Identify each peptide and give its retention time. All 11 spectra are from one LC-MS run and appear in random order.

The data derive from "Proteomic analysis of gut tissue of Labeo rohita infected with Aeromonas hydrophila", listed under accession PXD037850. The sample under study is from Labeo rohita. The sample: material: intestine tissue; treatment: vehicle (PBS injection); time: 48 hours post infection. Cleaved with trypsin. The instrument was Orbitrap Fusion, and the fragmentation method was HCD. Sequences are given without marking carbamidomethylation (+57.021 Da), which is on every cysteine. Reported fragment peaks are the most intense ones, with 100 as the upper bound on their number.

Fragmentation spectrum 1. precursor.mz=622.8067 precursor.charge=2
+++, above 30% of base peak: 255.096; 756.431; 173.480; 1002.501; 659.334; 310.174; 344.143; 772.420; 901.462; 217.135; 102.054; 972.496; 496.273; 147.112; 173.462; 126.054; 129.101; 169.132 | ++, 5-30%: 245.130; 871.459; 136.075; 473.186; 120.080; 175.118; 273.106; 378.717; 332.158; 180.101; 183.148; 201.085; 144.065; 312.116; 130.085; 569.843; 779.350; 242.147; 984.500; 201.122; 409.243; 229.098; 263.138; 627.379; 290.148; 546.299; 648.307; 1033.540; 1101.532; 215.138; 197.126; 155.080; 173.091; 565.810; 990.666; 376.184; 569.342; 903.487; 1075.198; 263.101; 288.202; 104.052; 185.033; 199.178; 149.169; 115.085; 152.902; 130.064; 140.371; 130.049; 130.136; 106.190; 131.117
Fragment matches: 147.112 y(1), 310.174 y(2), 409.243 y(3), 496.273 y(4), 659.334 y(5), 772.420 y(6), 901.462 y(7), 972.496 y(8), 1101.532 y(9), 144.065 b(1), 273.106 b(2), 344.143 b(3), 473.186 b(4), 129.101 y(1)-H2O, 130.085 y(1)-NH3, 255.096 b(2)-H2O, 102.054 imm E, 136.075 imm Y
What it could be:
1) (ac)-TEAELYSVYK, 0.99
tR = 75.4 min

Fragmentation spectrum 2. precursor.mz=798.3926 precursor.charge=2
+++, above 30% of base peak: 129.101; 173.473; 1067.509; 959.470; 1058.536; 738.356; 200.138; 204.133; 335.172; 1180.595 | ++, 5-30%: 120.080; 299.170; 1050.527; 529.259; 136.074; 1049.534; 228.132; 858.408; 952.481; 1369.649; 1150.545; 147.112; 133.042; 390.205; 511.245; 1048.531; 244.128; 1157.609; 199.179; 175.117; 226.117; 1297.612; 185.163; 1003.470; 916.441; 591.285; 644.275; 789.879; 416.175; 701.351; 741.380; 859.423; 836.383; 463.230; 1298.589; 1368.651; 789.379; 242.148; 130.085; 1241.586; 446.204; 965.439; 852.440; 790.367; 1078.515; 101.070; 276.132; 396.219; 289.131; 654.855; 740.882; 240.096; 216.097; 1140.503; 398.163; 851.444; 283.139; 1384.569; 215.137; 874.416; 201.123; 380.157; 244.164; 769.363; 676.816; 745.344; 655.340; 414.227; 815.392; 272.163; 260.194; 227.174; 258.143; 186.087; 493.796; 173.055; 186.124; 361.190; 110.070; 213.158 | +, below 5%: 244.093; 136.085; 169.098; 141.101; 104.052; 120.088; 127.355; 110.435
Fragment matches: 147.112 y(1), 204.133 y(2), 335.172 y(3), 463.230 y(4), 591.285 y(5), 738.356 y(6), 851.444 y(7), 952.481 y(8), 1067.509 y(9), 1180.595 y(10), 654.855 y(11)^2, 740.882 y(13)^2, 173.055 b(2), 416.175 b(4), 529.259 b(5), 644.275 b(6), 745.344 b(7), 858.408 b(8), 129.101 y(1)-H2O, 130.085 y(1)-NH3, 186.124 y(2)-H2O, 446.204 y(4)-NH3, 398.163 b(4)-H2O, 511.245 b(5)-H2O, 789.379 precursor-H2O^2, 789.879 precursor-NH3^2, 101.070 imm Q, 104.052 imm M, 120.080 imm F, 741.380 y(13)^2 iso1
What it could be:
1) DGDKLDTIFQQMGK, 0.99
tR = 72.0 min

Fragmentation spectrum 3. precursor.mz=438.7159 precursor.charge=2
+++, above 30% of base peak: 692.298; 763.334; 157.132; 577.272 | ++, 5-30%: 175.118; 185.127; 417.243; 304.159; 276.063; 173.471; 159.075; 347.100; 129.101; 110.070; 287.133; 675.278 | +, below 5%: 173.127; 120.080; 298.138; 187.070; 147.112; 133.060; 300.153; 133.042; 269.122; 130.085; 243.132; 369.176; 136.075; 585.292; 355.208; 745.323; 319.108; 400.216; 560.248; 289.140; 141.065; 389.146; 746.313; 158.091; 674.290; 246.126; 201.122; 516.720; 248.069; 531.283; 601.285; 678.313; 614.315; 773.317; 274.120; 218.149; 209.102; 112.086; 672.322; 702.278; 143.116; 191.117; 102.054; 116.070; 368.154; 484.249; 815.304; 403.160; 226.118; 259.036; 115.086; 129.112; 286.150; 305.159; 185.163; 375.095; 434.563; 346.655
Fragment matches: 175.118 y(1), 304.159 y(2), 417.243 y(3), 577.272 y(4), 289.140 y(4)^2, 692.298 y(5), 346.655 y(5)^2, 763.334 y(6), 185.127 b(2), 300.153 b(3), 158.091 y(1)-NH3, 286.150 y(2)-H2O, 287.133 y(2)-NH3, 400.216 y(3)-NH3, 560.248 y(4)-NH3, 674.290 y(5)-H2O, 675.278 y(5)-NH3, 745.323 y(6)-H2O, 746.313 y(6)-NH3, 157.132 a(2), 159.075 internal AD-CO, 187.070 internal AD, 243.132 internal IE, 246.126 internal CI-CO, 248.069 internal DC-CO, 274.120 internal CI, 276.063 internal DC, 347.100 internal ADC, 389.146 internal DCI, 403.160 internal CIE, 102.054 imm E, 112.086 imm R-NH3, 129.112 imm R, 133.042 imm C(cam)
What it could be:
1) LADCIER, 0.99
tR = 30.8 min

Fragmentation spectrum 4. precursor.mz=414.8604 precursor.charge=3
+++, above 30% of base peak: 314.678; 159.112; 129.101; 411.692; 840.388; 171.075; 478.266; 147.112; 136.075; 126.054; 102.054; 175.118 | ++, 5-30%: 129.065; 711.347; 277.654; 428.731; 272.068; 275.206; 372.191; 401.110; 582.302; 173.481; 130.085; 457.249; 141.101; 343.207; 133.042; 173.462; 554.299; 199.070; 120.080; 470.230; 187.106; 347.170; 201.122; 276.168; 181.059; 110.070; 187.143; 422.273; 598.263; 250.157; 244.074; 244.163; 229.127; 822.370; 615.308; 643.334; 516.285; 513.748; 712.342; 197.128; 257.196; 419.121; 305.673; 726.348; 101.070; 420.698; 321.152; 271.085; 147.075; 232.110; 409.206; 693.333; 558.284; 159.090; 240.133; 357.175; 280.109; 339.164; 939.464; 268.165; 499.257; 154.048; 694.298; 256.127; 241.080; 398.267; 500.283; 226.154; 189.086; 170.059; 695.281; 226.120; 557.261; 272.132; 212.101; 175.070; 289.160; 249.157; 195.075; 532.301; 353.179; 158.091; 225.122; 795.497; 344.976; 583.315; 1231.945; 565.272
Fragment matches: 147.112 y(1), 275.206 y(2), 422.273 y(3), 582.302 y(4), 711.347 y(5), 840.388 y(6), 420.698 y(6)^2, 470.230 y(7)^2, 513.748 y(8)^2, 557.261 y(9)^2, 129.101 y(1)-H2O, 130.085 y(1)-NH3, 257.196 y(2)-H2O, 565.272 y(4)-NH3, 693.333 y(5)-H2O, 347.170 y(5)-H2O^2, 822.370 y(6)-H2O, 411.692 y(6)-H2O^2, 199.070 b(2)-H2O, 102.054 a(1), 189.086 a(2), 401.110 internal EEC-H2O, 419.121 internal EEC, 120.080 imm F, 133.042 imm C(cam)
What it could be:
1) ESSVEECFKK, 0.99
tR = 28.1 min

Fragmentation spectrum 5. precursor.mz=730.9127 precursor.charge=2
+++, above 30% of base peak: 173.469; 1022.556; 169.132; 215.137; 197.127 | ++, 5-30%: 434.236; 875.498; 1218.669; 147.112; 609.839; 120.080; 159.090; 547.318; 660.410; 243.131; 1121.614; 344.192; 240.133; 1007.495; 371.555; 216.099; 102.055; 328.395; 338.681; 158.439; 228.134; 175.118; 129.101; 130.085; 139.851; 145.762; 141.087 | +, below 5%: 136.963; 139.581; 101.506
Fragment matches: 147.112 y(1), 434.236 y(3), 547.318 y(4), 660.410 y(5), 875.498 y(7), 1022.556 y(8), 1121.614 y(9), 1218.669 y(10), 609.839 y(10)^2, 243.131 b(2), 129.101 y(1)-H2O, 130.085 y(1)-NH3, 102.055 a(1), 215.137 a(2), 169.132 internal PV-CO, 197.127 internal PV, 344.192 internal PVF, 120.080 imm F, 159.090 imm W
What it could be:
1) ELPVFSQLIWTK, 0.99
tR = 95.3 min

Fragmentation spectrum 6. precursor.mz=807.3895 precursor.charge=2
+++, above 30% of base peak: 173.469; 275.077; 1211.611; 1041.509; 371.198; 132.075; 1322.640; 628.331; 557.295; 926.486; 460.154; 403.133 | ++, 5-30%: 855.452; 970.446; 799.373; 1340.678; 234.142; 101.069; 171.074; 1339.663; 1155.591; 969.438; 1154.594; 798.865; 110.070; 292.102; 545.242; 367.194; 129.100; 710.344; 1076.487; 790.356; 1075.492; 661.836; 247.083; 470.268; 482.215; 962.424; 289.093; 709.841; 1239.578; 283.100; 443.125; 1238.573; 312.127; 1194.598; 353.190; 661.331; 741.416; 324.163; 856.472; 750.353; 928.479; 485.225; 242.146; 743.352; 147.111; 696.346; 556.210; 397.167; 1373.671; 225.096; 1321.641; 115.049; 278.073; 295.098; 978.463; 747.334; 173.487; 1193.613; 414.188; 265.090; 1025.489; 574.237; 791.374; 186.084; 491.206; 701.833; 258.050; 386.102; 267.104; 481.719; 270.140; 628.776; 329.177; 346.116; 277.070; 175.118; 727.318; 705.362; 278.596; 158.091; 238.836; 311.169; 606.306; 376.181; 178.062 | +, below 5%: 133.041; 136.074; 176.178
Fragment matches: 147.111 y(1), 234.142 y(2), 371.198 y(3), 470.268 y(4), 557.295 y(5), 628.331 y(6), 741.416 y(7), 855.452 y(8), 926.486 y(9), 1041.509 y(10), 1154.594 y(11), 1211.611 y(12), 750.353 y(14)^2, 275.077 b(2), 403.133 b(3), 460.154 b(4), 129.100 y(1)-H2O, 353.190 y(3)-H2O, 1193.613 y(12)-H2O, 1194.598 y(12)-NH3, 1322.640 y(13)-NH3, 661.331 y(13)-H2O^2, 258.050 b(2)-NH3, 443.125 b(4)-NH3, 556.210 b(5)-NH3, 247.083 a(2), 798.865 precursor-NH3^2, 324.163 internal SVH, 346.116 internal CQG, 101.069 imm Q, 110.070 imm H, 133.041 imm C(cam), 661.836 y(13)-H2O^2 iso1, 799.373 precursor-NH3^2 iso1, 1155.591 y(11) iso1
What it could be:
1) NCQGLDANLASVHSK, 0.99
tR = 38.6 min

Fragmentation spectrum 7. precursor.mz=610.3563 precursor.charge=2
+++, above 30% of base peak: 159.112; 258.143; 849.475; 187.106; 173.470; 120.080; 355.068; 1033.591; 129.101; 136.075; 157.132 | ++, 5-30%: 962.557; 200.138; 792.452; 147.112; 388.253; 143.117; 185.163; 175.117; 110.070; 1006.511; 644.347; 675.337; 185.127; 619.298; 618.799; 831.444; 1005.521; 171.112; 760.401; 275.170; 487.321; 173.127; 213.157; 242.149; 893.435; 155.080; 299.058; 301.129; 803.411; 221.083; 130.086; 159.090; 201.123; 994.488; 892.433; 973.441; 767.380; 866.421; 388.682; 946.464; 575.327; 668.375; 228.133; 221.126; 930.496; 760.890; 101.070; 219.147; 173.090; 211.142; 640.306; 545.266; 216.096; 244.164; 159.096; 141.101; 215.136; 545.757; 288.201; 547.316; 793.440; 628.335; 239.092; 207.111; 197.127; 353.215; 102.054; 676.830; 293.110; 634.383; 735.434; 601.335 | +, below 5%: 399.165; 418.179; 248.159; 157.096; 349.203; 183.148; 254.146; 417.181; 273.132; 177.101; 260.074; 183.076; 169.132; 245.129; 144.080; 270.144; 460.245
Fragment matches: 147.112 y(1), 275.170 y(2), 388.253 y(3), 487.321 y(4), 634.383 y(5), 735.434 y(6), 792.452 y(7), 849.475 y(8), 962.557 y(9), 1033.591 y(10), 187.106 b(2), 258.143 b(3), 129.101 y(1)-H2O, 130.086 y(1)-NH3, 353.215 b(4)-H2O, 159.112 a(2), 143.117 internal VA-CO, 157.132 internal AL-CO, 171.112 internal VA, 185.127 internal AL, 185.163 internal VL-CO, 213.157 internal VL, 216.096 internal GGT, 228.133 internal LGG, 242.149 internal LQ, 101.070 imm Q, 120.080 imm F
What it could be:
1) SVALGGTFVLQK, 0.99
tR = 64.9 min

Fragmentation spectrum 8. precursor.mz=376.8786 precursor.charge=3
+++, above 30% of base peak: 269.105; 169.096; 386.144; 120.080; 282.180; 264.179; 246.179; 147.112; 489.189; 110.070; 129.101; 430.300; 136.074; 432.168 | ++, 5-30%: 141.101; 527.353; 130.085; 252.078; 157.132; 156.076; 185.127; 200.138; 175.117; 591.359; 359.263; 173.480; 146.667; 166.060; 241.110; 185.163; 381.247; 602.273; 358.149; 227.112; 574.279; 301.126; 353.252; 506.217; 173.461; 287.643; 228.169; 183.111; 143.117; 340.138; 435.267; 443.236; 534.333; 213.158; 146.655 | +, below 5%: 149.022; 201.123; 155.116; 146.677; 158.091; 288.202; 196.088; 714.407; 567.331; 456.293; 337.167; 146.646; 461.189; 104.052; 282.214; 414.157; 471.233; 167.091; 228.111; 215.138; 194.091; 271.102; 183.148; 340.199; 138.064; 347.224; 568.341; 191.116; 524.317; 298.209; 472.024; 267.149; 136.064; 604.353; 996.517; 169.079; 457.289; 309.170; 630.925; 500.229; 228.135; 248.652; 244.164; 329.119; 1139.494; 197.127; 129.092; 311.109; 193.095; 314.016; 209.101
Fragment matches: 147.112 y(1), 246.179 y(2), 359.263 y(3), 430.300 y(4), 527.353 y(5), 264.179 y(5)^2, 269.105 b(2), 432.168 b(3), 489.189 b(4), 602.273 b(5), 129.101 y(1)-H2O, 130.085 y(1)-NH3, 228.169 y(2)-H2O, 414.157 b(3)-H2O, 241.110 a(2), 574.279 a(5), 282.180 internal IPA, 358.149 internal HYG, 381.247 internal PAIV, 471.233 internal HYGI, 104.052 imm M, 110.070 imm H, 136.074 imm Y
What it could be:
1) MHYGIPAIVK, 0.99
tR = 52.1 min

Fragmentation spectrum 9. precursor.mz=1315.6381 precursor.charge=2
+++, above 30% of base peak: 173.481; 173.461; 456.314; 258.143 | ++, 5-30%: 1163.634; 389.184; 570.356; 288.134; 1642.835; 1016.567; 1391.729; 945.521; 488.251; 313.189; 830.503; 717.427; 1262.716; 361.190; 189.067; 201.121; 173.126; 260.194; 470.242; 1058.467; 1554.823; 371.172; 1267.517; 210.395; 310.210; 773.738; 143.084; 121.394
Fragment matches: 260.194 y(2), 456.314 y(4), 570.356 y(5), 717.427 y(6), 830.503 y(7), 945.521 y(8), 1016.567 y(9), 1163.634 y(10), 1262.716 y(11), 1391.729 y(12), 1554.823 y(13), 201.121 b(2), 258.143 b(3), 389.184 b(4), 488.251 b(5), 371.172 b(4)-H2O, 470.242 b(5)-H2O, 173.126 a(2), 361.190 a(4), 189.067 internal GM, 288.134 internal VGM, 310.210 internal PVI
What it could be:
1) TVGMVAGDEESYEVFADLFNPVIK, 0.99
tR = 100.8 min

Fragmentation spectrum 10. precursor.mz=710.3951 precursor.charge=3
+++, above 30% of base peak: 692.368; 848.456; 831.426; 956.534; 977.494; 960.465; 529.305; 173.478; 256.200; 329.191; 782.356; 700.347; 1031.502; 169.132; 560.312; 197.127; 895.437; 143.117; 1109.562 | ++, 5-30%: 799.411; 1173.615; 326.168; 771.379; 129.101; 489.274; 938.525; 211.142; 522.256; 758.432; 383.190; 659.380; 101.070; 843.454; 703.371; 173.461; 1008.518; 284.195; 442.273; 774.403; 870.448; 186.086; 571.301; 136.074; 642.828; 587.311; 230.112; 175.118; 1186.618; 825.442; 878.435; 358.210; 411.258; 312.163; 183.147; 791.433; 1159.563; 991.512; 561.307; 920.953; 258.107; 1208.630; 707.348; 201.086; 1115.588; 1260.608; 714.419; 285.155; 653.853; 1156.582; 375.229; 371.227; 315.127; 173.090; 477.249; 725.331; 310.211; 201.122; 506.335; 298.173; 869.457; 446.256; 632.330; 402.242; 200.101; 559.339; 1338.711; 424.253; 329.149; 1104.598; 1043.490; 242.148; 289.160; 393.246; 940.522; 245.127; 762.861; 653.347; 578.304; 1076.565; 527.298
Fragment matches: 175.118 y(1), 329.191 y(3), 442.273 y(4), 529.305 y(5), 692.368 y(6), 791.433 y(7), 848.456 y(8), 977.494 y(9), 1076.565 y(10), 1173.615 y(11), 587.311 y(11)^2, 843.454 b(7), 956.534 b(8), 527.298 b(9)^2, 1338.711 b(12), 312.163 y(3)-NH3, 774.403 y(7)-NH3, 831.426 y(8)-NH3, 960.465 y(9)-NH3, 1156.582 y(11)-NH3, 578.304 y(11)-H2O^2, 825.442 b(7)-H2O, 938.525 b(8)-H2O, 298.173 internal SIP, 310.211 internal LPV, 326.168 internal PVE, 358.210 internal PFL, 383.190 internal PVEG, 136.074 imm Y
What it could be:
1) ELDKPFLLPVEGVYSIPGR, 0.99
tR = 88.5 min

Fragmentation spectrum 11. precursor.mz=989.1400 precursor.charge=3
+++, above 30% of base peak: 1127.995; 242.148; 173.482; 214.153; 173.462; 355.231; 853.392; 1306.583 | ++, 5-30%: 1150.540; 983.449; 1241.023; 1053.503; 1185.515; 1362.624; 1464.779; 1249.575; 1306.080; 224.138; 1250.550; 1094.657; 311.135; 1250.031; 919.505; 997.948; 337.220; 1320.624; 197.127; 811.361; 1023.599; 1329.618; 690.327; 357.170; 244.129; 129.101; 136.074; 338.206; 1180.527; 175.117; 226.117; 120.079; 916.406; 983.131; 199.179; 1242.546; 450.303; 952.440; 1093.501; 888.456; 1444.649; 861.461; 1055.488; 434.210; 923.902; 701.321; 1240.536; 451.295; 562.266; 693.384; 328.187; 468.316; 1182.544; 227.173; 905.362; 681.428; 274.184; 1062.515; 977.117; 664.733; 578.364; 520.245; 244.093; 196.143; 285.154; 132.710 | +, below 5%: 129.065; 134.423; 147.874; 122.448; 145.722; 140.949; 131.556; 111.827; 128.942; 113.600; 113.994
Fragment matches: 175.117 y(1), 274.184 y(2), 434.210 y(3), 562.266 y(4), 690.327 y(5), 853.392 y(6), 1053.503 y(8), 1182.544 y(9), 1329.618 y(10), 1444.649 y(11), 916.406 y(15)^2, 997.948 y(16)^2, 1127.995 y(18)^2, 1185.515 y(19)^2, 1306.080 y(21)^2, 1362.624 y(22)^2, 242.148 b(2), 355.231 b(3), 468.316 b(4), 1240.536 y(20)-H2O^2, 1241.023 y(20)-NH3^2, 224.138 b(2)-H2O, 337.220 b(3)-H2O, 338.206 b(3)-NH3, 450.303 b(4)-H2O, 451.295 b(4)-NH3, 578.364 b(5)-H2O, 693.384 b(6)-H2O, 214.153 a(2), 983.131 precursor-H2O^3, 983.449 precursor-NH3^3, 199.179 internal LI-CO, 227.173 internal LI, 244.093 internal QD, 244.129 internal DK, 120.079 imm F, 136.074 imm Y, 1306.583 y(21)^2 iso1
What it could be:
1) QLIIQDPYYGSDKDFETVYQQCVR, 0.99
tR = 79.5 min